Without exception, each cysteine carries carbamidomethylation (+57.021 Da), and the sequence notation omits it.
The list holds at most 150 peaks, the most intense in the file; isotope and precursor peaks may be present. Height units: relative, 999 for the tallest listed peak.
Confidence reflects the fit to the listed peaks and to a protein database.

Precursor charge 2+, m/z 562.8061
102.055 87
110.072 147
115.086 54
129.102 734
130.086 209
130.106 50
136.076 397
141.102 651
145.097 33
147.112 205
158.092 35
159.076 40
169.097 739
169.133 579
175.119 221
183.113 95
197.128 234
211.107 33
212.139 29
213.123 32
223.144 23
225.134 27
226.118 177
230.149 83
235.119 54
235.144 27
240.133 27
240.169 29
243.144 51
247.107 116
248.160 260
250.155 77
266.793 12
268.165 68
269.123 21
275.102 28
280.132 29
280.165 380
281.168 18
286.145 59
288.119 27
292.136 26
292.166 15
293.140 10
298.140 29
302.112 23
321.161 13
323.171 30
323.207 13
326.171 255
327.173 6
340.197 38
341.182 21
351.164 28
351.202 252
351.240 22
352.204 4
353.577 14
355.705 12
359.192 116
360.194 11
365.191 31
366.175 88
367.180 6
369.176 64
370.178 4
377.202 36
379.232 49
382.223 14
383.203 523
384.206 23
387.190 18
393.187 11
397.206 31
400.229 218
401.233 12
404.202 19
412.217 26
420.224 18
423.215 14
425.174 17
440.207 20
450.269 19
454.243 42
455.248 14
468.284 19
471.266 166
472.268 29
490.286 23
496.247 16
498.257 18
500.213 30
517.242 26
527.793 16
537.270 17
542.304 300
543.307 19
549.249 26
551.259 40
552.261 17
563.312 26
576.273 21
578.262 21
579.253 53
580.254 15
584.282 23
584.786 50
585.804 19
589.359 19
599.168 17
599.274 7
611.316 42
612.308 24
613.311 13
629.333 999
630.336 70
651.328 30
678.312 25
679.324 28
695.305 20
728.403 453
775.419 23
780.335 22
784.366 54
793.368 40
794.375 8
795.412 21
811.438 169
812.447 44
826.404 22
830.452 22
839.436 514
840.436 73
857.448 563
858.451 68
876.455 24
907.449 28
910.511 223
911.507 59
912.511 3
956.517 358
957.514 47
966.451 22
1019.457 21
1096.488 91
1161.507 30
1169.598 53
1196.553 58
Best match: APVT(fo)VSAAPQR
Confidence in the match: good
Mods: formylation on T4 | Theoretical neutral mass: 1123.5986 Da | Cleavages seen: 8 of 10 | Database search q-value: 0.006 | Protein: MvaT DNA-binding domain-containing protein (PA2667, Q9I0H1) | Location: 62-72 | Protein's organism: Pseudomonas aeruginosa | Residues the ladder does not order: A1-P2, P9-Q10
Interpreted peaks: a2 = 141.102, y1-NH3 = 158.092, int(SA) = 159.076, b2 = 169.097, int(PV-CO) = 169.133, y1 = 175.119, int(PV) = 197.128, int(PQ) = 226.118, int(AAP) = 240.133, a3 = 240.169, b3-H2O = 250.155, b3 = 268.165, int(PVT(fo)) = 326.171, int(PVT(fo)) 13C = 327.173, y3-NH3 = 383.203, y3-NH3 13C = 384.206, b4 = 397.206, y3 = 400.229, y3 13C = 401.233, y8-H2O++ = 420.224, y4-NH3 = 454.243, y4-NH3 13C = 455.248, y4 = 471.266, y4 13C = 472.268, y5 = 542.304, y5 13C = 543.307, y6-NH3 = 612.308, y6-NH3 13C = 613.311, y6 = 629.333, y6 13C = 630.336, y7 = 728.403, y8-H2O = 839.436, y8-H2O 13C = 840.436, y8 = 857.448, y8 13C = 858.451, y9 = 956.517, y9 13C = 957.514

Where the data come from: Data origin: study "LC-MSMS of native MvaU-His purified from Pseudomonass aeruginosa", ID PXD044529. The sample under study is from Pseudomonas aeruginosa PAO1. Sample details: strain: MPAO1 mvaU-His; material: purified MvaU-His protein (gel band). Enzymatic digestion was performed using trypsin. Note that the instrument was Q Exactive.